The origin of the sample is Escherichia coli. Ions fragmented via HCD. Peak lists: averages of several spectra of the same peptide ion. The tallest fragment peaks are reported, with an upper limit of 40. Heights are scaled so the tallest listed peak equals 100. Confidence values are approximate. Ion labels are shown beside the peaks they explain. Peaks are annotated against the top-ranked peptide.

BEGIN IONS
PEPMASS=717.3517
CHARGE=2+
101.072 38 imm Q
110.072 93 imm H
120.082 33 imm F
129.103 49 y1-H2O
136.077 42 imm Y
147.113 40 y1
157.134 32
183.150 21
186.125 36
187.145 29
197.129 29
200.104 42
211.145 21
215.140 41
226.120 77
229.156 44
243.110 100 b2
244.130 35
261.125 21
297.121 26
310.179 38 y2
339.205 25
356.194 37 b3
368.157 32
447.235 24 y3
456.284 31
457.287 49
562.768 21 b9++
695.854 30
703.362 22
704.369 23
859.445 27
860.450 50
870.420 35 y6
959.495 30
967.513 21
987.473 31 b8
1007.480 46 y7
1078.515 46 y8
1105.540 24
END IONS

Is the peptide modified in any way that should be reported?
Yes, this peptide carries carbamylation on the N-terminus.

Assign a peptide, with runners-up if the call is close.
(carb)-AQIAHFFEHYK
Posterior probability: 99%

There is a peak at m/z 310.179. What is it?
m/z 310.179 = y2; the last 2 residues (YK), charge 1+.

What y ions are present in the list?
y1, y2, y3, y6, y7 and y8.

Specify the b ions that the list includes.
b2, b3, b8 and b9.

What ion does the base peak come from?
Assignment for m/z 243.110: b2, i.e. the first 2 residues (AQ), charge 1+.